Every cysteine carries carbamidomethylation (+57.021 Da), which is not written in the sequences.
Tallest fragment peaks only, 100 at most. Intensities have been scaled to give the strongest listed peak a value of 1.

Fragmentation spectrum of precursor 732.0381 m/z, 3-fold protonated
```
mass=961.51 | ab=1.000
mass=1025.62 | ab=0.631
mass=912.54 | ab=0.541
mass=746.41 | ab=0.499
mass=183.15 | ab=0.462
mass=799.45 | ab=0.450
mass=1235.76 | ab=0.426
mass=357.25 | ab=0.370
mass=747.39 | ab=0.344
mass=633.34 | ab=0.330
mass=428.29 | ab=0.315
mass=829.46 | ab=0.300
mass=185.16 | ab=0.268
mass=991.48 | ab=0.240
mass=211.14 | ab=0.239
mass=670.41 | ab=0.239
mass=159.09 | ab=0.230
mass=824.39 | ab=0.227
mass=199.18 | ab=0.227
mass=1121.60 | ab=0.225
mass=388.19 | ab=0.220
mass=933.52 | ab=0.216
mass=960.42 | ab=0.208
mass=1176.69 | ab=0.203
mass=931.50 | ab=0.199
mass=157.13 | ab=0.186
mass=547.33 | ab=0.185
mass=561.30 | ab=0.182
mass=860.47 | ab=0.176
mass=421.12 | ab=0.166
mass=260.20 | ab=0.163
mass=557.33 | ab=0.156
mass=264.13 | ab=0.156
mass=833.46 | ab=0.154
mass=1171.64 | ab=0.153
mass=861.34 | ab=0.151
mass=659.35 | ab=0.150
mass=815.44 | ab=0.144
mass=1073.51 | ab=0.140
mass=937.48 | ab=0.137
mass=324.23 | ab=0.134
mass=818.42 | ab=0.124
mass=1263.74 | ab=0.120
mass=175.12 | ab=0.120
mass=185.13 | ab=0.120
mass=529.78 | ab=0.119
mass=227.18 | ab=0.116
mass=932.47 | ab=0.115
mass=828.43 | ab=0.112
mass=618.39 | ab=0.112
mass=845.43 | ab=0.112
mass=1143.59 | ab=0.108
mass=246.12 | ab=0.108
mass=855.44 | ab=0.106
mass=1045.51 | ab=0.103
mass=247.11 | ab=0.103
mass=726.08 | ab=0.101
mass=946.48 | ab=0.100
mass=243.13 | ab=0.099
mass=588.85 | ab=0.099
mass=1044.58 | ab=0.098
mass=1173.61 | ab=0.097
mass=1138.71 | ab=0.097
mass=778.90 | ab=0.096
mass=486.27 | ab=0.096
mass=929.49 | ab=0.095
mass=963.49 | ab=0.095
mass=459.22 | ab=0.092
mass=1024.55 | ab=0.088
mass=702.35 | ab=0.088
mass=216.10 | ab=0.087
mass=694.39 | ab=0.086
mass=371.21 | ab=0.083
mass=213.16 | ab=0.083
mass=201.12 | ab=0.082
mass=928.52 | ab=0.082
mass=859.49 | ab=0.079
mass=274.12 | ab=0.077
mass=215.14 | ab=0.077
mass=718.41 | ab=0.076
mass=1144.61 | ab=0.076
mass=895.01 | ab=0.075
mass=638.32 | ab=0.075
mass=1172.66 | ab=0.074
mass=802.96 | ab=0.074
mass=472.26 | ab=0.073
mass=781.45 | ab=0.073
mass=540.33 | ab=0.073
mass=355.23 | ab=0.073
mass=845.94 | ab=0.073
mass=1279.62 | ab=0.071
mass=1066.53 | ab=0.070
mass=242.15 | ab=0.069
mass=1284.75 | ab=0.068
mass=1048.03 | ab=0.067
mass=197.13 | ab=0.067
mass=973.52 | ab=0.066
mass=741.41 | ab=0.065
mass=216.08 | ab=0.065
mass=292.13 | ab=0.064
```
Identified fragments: [(547.33, "y5+"), (694.39, "y6+"), (1024.55, "y9+"), (1121.60, "y10+"), (561.30, "y10++"), (991.48, "y17++"), (1048.03, "y18++"), (213.16, "b2+"), (861.34, "b7+"), (960.42, "b8+"), (1073.51, "b9+"), (824.39, "b14++"), (185.16, "a2+"), (1045.51, "a9+")]
Ranking:
1. VLGFCDFVLPSDKFPVGFK with a sodium ion in place of a proton (+21.982 Da) (unlocalised): 0.40

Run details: Sample origin: Nasonia vitripennis. Proteins were proteolysed with trypsin. The instrument in this experiment was Q Exactive HF.